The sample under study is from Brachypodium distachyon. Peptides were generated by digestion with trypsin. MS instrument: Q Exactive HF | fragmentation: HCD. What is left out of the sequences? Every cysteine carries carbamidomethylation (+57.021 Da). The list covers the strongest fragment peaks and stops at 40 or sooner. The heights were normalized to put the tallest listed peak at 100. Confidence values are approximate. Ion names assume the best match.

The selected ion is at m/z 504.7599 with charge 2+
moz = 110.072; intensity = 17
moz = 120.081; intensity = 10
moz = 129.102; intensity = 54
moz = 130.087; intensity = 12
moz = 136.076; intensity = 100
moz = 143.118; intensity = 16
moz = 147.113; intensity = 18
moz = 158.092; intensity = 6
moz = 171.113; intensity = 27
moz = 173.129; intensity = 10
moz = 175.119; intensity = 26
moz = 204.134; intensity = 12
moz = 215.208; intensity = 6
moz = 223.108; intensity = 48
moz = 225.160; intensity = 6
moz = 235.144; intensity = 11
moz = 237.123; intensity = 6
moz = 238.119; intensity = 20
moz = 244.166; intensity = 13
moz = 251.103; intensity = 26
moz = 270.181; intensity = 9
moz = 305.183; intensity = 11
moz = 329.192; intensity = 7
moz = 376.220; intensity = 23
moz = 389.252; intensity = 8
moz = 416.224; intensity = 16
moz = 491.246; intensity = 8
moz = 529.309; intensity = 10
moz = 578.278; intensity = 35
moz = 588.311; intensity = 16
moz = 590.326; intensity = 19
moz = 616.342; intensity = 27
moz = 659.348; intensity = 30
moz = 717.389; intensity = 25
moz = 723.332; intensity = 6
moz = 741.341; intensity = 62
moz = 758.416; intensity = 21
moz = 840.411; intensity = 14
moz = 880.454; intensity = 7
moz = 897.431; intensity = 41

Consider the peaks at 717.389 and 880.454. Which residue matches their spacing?
A difference of 163.065 is observed; it matches tyrosine (Y), residue mass 163.063.

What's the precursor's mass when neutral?
The expression (m/z − 1.00728) × 2 evaluates to 1007.505 Da.

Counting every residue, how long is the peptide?
Peptide length = 10 residues.

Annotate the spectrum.
175.12 = y1 +R; 329.19 = y3 +GP; 416.22 = y4 +S; 529.31 = y5 +I; 616.34 = y6 +S; 717.39 = y7 +T; 880.45 = y8 +Y; 158.09 = y1-NH3; 136.08 = imm(Y)

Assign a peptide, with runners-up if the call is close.
GAYTSISGPR
P(correct): 99%

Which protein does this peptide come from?
Coatomer subunit delta (LOC100843791, I1I6K9), residues 178 to 187.

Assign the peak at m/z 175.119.
The ion at m/z 175.119 is y1, corresponding to the last residue (R), charge 1+.

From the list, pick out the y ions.
y1, y3, y4, y5, y6, y7 and y8.